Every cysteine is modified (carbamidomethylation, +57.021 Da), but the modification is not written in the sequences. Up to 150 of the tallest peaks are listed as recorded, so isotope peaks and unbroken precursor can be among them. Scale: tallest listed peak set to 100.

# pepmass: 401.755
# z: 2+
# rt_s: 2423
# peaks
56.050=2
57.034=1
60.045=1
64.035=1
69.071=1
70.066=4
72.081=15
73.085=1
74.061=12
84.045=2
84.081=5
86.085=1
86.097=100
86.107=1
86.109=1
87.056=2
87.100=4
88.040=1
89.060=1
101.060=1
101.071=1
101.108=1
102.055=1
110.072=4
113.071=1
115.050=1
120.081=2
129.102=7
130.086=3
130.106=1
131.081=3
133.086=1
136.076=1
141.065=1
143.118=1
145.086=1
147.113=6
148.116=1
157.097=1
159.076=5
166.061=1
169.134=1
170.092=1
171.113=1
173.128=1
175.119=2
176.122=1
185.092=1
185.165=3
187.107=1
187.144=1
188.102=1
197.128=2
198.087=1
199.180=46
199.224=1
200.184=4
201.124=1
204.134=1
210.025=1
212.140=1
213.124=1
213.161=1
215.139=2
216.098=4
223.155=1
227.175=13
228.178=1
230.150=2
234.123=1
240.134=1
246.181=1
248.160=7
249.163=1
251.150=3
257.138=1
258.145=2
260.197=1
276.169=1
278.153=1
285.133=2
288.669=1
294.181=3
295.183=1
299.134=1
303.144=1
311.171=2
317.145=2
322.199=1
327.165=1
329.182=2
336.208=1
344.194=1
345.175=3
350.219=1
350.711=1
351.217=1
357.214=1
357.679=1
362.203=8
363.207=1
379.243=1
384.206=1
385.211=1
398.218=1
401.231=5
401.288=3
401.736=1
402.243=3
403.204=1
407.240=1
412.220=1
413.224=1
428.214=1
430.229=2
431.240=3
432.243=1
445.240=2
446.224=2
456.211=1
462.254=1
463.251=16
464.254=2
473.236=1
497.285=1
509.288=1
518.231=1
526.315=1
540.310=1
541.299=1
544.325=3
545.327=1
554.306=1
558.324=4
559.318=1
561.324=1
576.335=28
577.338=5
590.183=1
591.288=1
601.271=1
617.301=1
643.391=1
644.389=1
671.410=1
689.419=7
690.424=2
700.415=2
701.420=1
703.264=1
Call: LLITNTK
Match probability: 99%
Monoisotopic mass: 801.4960 Da
Explained intensity: 71%
Bonds covered: 6 of 6
From protein: TonB-dependent receptor domain protein (PBR_1380, D8DSX8)
Protein positions: 608-614
Measured neutral mass: 801.495 Da
Order taken from the database: none
Annotated peaks:
74.061  immonium T
84.081  immonium K-NH3
86.097  immonium L/I
87.056  immonium N
101.108  immonium K
129.102  y1-H2O
130.086  y1-NH3
130.106  y1-H2O M+1
147.113  y1
148.116  y1 M+1
187.144  internal-IT-CO
188.102  internal-TN-CO
197.128  internal-IT-H2O
198.087  internal-TN-H2O
199.180  a2
200.184  a2 M+1
215.139  internal-IT
216.098  internal-TN
227.175  b2
228.178  b2 M+1
230.150  y2-H2O
248.160  y2
249.163  y2 M+1
288.669  y5++
299.134  internal-TNT-H2O
311.171  internal-ITN-H2O
317.145  internal-TNT
329.182  internal-ITN
336.208  y6-H2O++
344.194  y3-H2O
345.175  y3-NH3
362.203  y3
363.207  y3 M+1
430.229  internal-ITNT
445.240  y4-H2O
446.224  y4-NH3
463.251  y4
464.254  y4 M+1
558.324  y5-H2O
576.335  y5
577.338  y5 M+1
671.410  y6-H2O
689.419  y6
690.424  y6 M+1
Further peaks fit a co-eluting peptide: TGVLHFK, charge 2, m/z 401.23; its peaks: b2 159.076, b3 258.145, y2 294.181, y3 431.240, y4 544.325, y5 643.391, y6 700.415

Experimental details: The sample is from Segatella baroniae B14. Sample conditions: strain: B14; material: cells; medium: M2-B. The sample was digested using trypsin. Instrument: Q Exactive HF, HCD.